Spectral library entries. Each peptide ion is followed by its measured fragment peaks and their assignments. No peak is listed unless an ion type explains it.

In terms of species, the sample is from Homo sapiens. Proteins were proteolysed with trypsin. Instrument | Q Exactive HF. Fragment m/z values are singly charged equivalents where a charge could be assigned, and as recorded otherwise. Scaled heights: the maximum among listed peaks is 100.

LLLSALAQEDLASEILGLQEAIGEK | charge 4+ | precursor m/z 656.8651
147.113; 14 [y1]
159.077; 10 [internal SA]
171.113; 8 [internal LG]
199.071; 7 [internal SE-H2O]
199.180; 45 [a2]
200.103; 9 [internal AQ]
201.123; 14 [internal LS]
217.082; 18 [internal SE]
227.175; 39 [b2]
242.148; 8 [internal LQ]
254.150; 15 [internal LSA-H2O]
258.109; 19 [internal QE]
258.142; 9 [y2-H2O]
272.162; 17 [internal LSA]
329.145; 12 [internal AQE]
333.176; 35 [y3]
343.198; 8 [internal SALA]
355.124; 7 [internal QED-H2O]
373.135; 8 [internal QED]
378.701; 7 [y7-H2O++]
385.244; 19 [internal LLSA]
444.172; 9 [internal AQED]
446.262; 19 [y4]
480.316; 9 [b5-H2O]
498.329; 31 [b5]
517.296; 17 [y5]
593.409; 7 [b6-H2O]
611.411; 16 [b6]
646.338; 43 [y6]
682.457; 8 [b7]
756.379; 8 [y7-H2O]
757.378; 24 [y7-NH3]
774.394; 27 [y7]
887.484; 8 [y8]
944.503; 100 [y9]
1054.571; 11 [b10]
1057.587; 32 [y10]
Probability: 0.99

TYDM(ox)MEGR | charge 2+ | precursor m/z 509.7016
175.119; 41 [y1]
232.141; 21 [y2]
237.123; 100 [a2]
265.117; 13 [b2]
492.228; 12 [y4]
575.263; 39 [y5-CH4SO]
639.256; 14 [y5]
690.291; 71 [y6-CH4SO]
754.286; 17 [y6]
Probability: 0.90
Runners-up: TYDMM(ox)EGR (0.05)